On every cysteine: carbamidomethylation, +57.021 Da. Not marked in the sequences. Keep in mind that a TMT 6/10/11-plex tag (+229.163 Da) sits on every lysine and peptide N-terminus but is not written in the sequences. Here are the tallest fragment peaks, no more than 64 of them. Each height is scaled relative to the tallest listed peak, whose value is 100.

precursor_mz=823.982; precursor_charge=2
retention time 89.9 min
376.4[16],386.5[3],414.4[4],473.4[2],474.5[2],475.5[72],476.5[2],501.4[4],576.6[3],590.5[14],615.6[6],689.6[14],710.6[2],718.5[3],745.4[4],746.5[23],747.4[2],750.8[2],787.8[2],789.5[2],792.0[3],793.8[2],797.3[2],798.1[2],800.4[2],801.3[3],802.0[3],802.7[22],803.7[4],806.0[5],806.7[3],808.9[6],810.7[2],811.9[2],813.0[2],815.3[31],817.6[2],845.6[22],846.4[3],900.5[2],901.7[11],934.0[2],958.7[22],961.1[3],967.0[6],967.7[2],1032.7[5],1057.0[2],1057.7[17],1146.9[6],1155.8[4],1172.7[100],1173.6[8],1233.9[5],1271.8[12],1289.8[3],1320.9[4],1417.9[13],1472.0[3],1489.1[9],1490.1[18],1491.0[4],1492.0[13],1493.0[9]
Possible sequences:
- PSSNMVIVDVK 0.99
Monoisotopic mass: 1645.9479 Da; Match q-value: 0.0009; Protein: Pregnancy zone protein (Pzp, Q61838); Neutral mass: 1645.949 Da; Stretches of unproven order: none
Fragment assignments: 376.4 (y1), 475.5 (y2), 590.5 (y3), 689.6 (y4), 802.7 (y5), 901.7 (y6), 1032.7 (y7), 1146.9 (y8), 1233.9 (y9), 1320.9 (y10), 414.4 (b2), 501.4 (b3), 615.6 (b4), 746.5 (b5), 845.6 (b6), 958.7 (b7), 1057.7 (b8), 1172.7 (b9), 1271.8 (b10), 1155.8 (b9-NH3), 386.5 (a2), 473.4 (a3), 718.5 (a5), 817.6 (a6), 815.3 (parent-H2O++), 476.5 (y2 isotope), 747.4 (b5 isotope), 803.7 (y5 isotope), 1173.6 (b9 isotope)

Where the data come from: The sample was prepared from Mus musculus. Cross-sectional aging study of hearts from genetically diverse Diversity Outbred mice at 6, 12 and 18 months of age, combining transcriptome and TMT proteome data to find age-related changes and genetic loci modulating them. Ten mice of mixed age and sex were labelled per TMT 10-plex batch, and each batch was fractionated. Whole hearts lysed in SDS buffer, reduced/alkylated, methanol/chloroform precipitated, Lys-C/trypsin digested, TMT 10-plex labelled, basic reversed-phase fractionated into 24 fractions, LC-MS/MS on Orbitrap Fusion. Experimental condition: strain: Diversity Outbred; material: heart; mixed in run: 10 mice of ages 6, 12 and 18 months, both sexes. Digestion of the proteins employed trypsin. The instrument was Orbitrap Fusion, and the fragmentation method was CID. Fragment tolerance: 0.5 m/z.